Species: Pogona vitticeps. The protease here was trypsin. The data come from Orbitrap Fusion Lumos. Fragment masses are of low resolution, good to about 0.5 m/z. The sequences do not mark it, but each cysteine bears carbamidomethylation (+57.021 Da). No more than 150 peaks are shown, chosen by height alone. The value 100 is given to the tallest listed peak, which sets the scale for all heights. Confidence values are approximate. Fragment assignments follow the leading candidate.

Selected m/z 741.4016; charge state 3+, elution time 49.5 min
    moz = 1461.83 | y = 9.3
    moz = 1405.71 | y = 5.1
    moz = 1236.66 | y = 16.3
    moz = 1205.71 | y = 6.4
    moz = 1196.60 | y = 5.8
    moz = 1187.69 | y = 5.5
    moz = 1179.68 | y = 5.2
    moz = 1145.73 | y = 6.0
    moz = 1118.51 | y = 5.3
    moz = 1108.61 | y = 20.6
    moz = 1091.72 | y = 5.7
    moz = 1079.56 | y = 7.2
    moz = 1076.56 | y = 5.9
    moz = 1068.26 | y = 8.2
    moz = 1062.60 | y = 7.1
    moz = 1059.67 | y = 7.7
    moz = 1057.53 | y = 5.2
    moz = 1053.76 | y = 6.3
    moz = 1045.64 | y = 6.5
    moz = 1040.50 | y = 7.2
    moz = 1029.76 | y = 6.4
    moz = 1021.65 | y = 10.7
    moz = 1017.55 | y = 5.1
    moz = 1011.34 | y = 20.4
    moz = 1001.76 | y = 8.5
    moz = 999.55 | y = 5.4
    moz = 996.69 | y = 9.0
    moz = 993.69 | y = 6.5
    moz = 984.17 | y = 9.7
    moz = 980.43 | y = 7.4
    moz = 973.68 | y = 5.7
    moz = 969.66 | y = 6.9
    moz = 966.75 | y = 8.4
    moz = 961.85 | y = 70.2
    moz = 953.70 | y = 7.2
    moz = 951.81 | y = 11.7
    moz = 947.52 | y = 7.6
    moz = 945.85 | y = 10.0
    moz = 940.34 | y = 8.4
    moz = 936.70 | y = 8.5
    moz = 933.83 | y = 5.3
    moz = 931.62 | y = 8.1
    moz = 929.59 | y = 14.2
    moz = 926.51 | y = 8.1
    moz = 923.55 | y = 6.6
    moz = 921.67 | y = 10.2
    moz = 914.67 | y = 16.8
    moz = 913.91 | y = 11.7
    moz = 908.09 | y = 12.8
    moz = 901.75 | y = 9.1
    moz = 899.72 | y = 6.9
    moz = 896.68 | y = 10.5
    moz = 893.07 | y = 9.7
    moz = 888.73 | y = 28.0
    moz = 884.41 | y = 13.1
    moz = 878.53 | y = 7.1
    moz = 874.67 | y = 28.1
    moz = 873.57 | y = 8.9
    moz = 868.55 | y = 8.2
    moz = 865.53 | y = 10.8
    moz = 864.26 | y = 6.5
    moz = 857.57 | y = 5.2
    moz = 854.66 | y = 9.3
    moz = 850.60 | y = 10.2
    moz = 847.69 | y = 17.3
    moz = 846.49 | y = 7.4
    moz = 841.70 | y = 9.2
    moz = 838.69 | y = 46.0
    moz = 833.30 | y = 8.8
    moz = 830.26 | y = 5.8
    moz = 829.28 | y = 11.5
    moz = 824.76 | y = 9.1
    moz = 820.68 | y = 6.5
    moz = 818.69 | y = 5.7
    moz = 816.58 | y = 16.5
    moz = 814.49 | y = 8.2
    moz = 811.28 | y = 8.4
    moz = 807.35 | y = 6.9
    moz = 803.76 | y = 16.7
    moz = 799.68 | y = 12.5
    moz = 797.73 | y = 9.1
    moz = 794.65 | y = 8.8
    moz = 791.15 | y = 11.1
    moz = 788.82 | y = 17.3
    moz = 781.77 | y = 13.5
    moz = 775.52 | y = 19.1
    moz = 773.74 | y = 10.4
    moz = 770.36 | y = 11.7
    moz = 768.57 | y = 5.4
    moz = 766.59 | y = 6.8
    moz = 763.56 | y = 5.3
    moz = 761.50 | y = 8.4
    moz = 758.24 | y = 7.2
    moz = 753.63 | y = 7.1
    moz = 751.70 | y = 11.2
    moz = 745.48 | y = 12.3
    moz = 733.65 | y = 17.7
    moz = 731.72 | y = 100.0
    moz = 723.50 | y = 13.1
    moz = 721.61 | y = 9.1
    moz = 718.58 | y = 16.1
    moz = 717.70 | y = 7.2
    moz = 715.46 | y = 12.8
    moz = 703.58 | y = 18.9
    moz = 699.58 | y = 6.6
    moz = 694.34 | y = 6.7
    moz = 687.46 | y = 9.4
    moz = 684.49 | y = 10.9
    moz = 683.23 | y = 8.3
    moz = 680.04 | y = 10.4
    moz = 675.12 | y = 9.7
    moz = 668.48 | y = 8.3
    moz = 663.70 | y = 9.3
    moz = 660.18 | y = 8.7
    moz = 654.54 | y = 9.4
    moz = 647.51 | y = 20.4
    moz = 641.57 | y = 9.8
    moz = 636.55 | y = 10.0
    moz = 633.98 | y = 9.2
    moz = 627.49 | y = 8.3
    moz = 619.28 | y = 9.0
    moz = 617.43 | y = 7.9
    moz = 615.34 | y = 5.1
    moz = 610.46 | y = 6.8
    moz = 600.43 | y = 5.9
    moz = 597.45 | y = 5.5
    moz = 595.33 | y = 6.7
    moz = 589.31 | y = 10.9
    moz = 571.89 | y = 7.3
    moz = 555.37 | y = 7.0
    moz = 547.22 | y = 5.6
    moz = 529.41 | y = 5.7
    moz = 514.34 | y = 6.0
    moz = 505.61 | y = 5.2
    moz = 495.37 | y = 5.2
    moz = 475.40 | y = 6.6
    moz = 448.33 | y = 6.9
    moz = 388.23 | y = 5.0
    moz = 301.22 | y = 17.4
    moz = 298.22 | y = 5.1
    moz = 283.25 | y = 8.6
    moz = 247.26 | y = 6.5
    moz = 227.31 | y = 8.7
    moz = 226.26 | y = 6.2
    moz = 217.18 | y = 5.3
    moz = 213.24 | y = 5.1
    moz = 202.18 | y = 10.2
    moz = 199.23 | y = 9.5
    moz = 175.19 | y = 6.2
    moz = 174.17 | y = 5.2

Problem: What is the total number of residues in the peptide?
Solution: Residues: 20.

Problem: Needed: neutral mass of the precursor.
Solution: 2221.183 Da, calculated as (m/z − 1.00728) × 3.

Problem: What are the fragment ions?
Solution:
m/z 175.19: y1+
m/z 647.51: y6+
m/z 775.52: y7+
m/z 874.67: y8+
m/z 1021.65: y9+
m/z 1108.61: y10+
m/z 1236.66: y11+
m/z 619.28: y11++
m/z 683.23: y12++
m/z 1461.83: y13+
m/z 731.72: y13++
m/z 838.69: y15++
m/z 961.85: y17++
m/z 1011.34: y18++
m/z 202.18: b2+
m/z 301.22: b3+
m/z 448.33: b4+
m/z 547.22: b5+
m/z 761.50: b7+
m/z 675.12: b12++
m/z 857.57: y8-NH3+
m/z 283.25: b3-H2O+
m/z 529.41: b5-H2O+
m/z 174.17: a2+
m/z 788.82: b14++ or y14++

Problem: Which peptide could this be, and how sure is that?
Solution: NSVFVVDPKQSFVKGTVQSR
Estimated probability: 0.99
Alternative assignments: none close

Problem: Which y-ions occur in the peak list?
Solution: y1, y6, y7, y8, y9, y10, y11, y12, y13, y15, y17 and y18.

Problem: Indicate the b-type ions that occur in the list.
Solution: b2, b3, b4, b5, b7 and b12.